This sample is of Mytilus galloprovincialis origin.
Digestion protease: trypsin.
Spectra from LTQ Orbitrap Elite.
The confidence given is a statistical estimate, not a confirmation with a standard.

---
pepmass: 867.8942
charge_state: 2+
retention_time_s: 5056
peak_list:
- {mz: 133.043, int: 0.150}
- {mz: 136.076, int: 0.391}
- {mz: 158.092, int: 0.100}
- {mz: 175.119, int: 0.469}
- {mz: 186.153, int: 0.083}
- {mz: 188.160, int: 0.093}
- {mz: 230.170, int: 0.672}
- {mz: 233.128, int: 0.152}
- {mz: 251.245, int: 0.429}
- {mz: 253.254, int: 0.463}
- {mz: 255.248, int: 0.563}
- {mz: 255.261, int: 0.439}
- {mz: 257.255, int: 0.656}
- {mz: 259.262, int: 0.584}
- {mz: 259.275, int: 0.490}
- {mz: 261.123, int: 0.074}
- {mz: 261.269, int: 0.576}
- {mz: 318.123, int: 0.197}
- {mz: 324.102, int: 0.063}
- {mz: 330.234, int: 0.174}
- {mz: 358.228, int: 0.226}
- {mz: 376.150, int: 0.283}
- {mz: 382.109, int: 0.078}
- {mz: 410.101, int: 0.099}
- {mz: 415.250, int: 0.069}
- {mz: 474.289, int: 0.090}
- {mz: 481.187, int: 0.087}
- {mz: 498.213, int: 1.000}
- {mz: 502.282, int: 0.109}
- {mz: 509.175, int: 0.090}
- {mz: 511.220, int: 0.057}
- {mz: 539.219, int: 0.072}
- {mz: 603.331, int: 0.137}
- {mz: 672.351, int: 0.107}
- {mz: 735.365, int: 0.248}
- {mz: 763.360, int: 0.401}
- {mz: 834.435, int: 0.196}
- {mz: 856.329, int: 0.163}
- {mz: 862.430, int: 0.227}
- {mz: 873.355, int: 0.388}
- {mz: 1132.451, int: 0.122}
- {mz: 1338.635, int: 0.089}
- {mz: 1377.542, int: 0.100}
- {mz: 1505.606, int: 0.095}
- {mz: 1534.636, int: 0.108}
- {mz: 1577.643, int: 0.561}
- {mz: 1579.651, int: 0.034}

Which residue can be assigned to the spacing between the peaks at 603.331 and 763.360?
A difference of 160.029 is observed; it matches cysteine (C) with carbamidomethylation, residue mass 160.031.

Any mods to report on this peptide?
Yes. Modification list: a TMT 6/10/11-plex tag on the N-terminus, carbamidomethylation on C5 and carbamidomethylation on C11.

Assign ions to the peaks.
133.04 → immonium C(cam)
136.08 → immonium Y
158.09 → y1-NH3
175.12 → y1
230.17 → intact tag
318.12 → y2-NH3
330.23 → a1
358.23 → b1
376.15 → internal-PYD
415.25 → b2
474.29 → a3
481.19 → y3-NH3
498.21 → y3
502.28 → b3
603.33 → b4
735.37 → a5
763.36 → b5
834.44 → a6
856.33 → y6-NH3
862.43 → b6
873.36 → y6
1132.45 → y8

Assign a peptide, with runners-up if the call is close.
(tmt)-QGSTC(cam)VPYDYC(cam)R
ID confidence: very strong
Alternatives: none in contention

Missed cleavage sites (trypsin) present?
No, none.